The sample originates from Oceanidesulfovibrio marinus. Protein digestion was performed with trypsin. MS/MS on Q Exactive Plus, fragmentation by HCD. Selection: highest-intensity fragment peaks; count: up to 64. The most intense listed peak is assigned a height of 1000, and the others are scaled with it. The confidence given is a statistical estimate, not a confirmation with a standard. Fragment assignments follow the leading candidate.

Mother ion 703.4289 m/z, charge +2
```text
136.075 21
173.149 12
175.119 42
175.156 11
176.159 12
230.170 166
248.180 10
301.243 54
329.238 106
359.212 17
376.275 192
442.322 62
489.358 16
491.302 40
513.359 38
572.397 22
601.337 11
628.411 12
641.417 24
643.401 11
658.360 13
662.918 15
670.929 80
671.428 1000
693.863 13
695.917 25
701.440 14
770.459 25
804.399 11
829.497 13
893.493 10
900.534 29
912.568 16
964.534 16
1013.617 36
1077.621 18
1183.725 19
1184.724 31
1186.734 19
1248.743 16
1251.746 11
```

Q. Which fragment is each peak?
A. y1 +K[+229.1629] = 376.275, y2 +I = 489.358, y5 +QEM[+15.9949] = 893.493, y6 +A = 964.534, y7 +L = 1077.621, b1 +[+229.1629]-V = 329.238, b2 +L = 442.322, b3 +A = 513.359, b4 +Q = 641.417, b5 +E = 770.459, y3-CH4SO = 572.397, y4-CH4SO = 701.440, y5-CH4SO = 829.497, y6-CH4SO = 900.534, y7-CH4SO = 1013.617, a1 = 301.243, precursor-CH4SO 2+ = 671.428, tag ion = 230.170

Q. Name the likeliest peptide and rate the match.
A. [+229.1629]-VLAQEM[+15.9949]IK[+229.1629] 99%